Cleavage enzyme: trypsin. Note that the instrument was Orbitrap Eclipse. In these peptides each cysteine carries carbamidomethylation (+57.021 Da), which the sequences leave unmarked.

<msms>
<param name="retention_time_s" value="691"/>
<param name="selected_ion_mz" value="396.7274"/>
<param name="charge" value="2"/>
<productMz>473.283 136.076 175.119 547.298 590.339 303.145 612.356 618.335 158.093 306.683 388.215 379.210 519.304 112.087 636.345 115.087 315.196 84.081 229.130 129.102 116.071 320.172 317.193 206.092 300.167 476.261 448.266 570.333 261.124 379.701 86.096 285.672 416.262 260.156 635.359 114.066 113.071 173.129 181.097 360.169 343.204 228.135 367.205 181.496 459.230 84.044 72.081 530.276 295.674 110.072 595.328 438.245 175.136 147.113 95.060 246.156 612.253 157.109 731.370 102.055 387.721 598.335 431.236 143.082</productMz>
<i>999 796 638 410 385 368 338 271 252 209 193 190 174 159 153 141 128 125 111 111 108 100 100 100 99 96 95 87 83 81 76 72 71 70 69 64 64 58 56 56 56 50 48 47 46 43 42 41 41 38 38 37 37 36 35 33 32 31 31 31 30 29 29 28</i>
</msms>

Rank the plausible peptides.
YRGVAAR - almost certain, 99%

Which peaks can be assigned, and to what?
72.081 is imm(V), 112.087 is imm(R-NH3), 115.087 is int(AA-CO), 136.076 is imm(Y), 143.082 is int(AA), 157.109 is y1-H2O, 158.093 is y1-NH3, 175.119 is y1, 228.135 is int(GVA), 229.130 is y2-NH3, 246.156 is y2, 300.167 is y3-NH3, 303.145 is b2-NH3, 306.683 is y6-NH3++, 315.196 is y6++, 317.193 is y3, 320.172 is b2, 360.169 is b3-NH3, 387.721 is prec-H2O++, 388.215 is prec-NH3++, 416.262 is y4, 448.266 is a4, 459.230 is b4-NH3, 473.283 is y5, 476.261 is b4, 519.304 is a5, 530.276 is b5-NH3, 547.298 is b5, 590.339 is a6, 612.356 is y6-NH3, 618.335 is b6

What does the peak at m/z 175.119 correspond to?
m/z 175.119, ion y1, the last residue (R), charge 1+.

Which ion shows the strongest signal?
What appears at m/z 473.283 is y5, namely the last 5 residues (GVAAR), charge 1+.